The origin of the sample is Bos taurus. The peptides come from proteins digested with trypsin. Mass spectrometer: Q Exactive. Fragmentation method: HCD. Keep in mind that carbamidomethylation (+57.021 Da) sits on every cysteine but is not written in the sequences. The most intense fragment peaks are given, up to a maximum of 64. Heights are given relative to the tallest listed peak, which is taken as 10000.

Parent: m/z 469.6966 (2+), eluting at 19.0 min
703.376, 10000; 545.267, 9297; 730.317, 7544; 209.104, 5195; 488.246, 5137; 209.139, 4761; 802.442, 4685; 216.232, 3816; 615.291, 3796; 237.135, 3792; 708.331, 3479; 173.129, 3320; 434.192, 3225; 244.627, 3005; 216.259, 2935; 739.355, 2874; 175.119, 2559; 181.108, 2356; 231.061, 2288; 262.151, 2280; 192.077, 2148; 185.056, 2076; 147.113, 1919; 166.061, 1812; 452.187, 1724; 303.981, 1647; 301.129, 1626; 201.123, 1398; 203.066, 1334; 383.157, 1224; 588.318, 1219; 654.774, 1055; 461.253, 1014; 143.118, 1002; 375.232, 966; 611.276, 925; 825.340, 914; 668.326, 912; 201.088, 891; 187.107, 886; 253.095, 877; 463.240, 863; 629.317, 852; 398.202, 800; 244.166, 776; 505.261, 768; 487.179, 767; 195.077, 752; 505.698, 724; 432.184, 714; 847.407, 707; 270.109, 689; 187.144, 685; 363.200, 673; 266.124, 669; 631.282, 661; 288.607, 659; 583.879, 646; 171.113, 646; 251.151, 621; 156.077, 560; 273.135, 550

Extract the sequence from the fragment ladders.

The precursor's neutral mass is 937.379 Da, given m/z 469.6966 and charge 2+.

We read the y series from the C-terminus, starting from water plus a proton (19.018):
y1 175.119: +156.101 = R
y2 262.151: +87.032 = S
y4 488.246: +226.095 = a gap that could be E + P
y5 545.267: +57.021 = G
y6 708.331: +163.064 = Y
Gap between the last y ion and the whole peptide (MH+): 230.05 = possibly D + D

Together the steps give <230.05>YG<226.095>SR, with each open stretch written as its mass.

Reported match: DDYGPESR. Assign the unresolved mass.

Gap 230.05 -> DD (230.054)
Gap 226.095 -> PE (226.095)
Peptide mass: 937.378 Da (calculated).

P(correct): 0.98
Explained peaks: y1 175.119; a2 203.066; b2 231.061; y4(2+) 244.627; y2 262.151; y5(2+) 273.135; y4 488.246; y5 545.267; y6 708.331